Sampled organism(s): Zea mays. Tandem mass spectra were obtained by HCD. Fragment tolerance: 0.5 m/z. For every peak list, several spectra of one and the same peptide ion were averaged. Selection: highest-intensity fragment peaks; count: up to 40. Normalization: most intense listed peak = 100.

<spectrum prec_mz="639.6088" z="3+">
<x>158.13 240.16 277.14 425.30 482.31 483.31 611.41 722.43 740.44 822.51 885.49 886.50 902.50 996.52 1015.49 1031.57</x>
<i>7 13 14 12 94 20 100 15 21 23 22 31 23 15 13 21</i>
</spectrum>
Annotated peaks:
y1-NH3: 158.13
y3: 425.30
y4: 482.31
y4 13C: 483.31
y5: 611.41
b6-NH3: 722.43
y7-NH3: 885.49
b7: 886.50
y7: 902.50
b8: 1015.49
y8: 1031.57
Putative IDs:
1) KFNDSFM[Oxidation]EQYEGYSR (fairly high)
PTMs: oxidation on M7 | Chemical formula: C84H117N21O29S | Bond coverage: 5 of 14 | Order not fixed by the main ion series: K1-M7, Q9-Y10, Y13-R15